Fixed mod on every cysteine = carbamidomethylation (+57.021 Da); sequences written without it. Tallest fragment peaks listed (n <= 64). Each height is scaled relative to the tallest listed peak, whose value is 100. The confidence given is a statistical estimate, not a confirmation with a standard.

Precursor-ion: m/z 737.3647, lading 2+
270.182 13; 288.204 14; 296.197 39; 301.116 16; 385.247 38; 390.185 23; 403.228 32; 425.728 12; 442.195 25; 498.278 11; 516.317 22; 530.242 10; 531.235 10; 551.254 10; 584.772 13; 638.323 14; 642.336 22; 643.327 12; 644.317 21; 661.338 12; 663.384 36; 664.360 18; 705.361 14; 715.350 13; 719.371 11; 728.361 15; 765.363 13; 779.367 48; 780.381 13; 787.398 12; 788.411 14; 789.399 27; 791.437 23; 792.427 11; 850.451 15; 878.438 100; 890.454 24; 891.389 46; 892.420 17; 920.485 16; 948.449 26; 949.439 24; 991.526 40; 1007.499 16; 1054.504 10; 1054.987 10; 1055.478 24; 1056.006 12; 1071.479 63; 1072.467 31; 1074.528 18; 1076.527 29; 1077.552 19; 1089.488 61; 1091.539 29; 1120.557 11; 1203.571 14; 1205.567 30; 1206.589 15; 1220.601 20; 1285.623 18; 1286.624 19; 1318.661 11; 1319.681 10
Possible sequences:
#1 FGANSAIDDPTPVVA (85%)
Calculated monoisotopic mass: 1472.7147 Da
Error: +0.1 ppm
Backbone bonds with an ion: 5 of 14
Protein: Type IV major pilin protein PilA (pilA, Q59589)
Precursor neutral mass: 1472.715 Da
Order not shown by the fragments: F1-N4, S5-I7, P10-T11, P12-V13, V14-A15
Marked peaks: b11-H2O+ (1071.479) | b11+ (1089.488) | b9+ (891.389) | int. PVV (296.197) | y4+ (385.247) | b11-NH3+ (1072.467) | b4+ (390.185) | b7-NH3+ (644.317) | b13+ M+1 (1286.624) | b13+ (1285.623) | p-H2O++ (728.361) | y3-H2O+ (270.182) | b7-H2O+ (643.327) | b7+ (661.338) | b6-H2O+ (530.242)

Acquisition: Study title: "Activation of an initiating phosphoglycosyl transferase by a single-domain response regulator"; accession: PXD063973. The sample is from Myxococcus xanthus DK 1622. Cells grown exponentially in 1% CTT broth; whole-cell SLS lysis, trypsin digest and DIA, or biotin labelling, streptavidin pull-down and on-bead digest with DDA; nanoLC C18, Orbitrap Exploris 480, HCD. Sample details: strain: DK1622 background; material: cells. The protease here was trypsin. Fragmentation by HCD; spectra measured on Orbitrap Exploris 480.